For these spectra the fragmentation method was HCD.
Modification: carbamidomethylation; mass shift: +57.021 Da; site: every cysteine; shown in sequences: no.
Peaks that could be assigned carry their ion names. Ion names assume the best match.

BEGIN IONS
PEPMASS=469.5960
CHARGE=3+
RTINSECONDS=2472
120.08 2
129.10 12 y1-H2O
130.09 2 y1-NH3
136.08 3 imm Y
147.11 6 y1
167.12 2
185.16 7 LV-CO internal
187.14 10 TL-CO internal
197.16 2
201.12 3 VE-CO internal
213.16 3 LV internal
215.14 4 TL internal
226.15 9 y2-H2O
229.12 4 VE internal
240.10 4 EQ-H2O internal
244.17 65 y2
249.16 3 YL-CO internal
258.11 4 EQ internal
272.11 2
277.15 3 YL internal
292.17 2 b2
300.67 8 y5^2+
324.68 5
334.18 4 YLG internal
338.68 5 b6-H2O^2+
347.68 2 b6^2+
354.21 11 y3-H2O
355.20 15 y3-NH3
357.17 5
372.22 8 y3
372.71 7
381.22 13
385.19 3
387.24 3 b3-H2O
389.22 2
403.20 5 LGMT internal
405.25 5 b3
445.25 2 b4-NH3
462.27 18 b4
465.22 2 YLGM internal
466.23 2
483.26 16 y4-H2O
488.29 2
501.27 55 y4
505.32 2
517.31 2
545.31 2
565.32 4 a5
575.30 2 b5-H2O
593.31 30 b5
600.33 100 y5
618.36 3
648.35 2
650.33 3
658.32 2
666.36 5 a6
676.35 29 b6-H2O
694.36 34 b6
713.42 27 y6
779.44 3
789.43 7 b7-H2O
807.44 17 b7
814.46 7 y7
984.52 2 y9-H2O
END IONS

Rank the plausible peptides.
KYLGMTLVEQPK
Confidence in the match: secure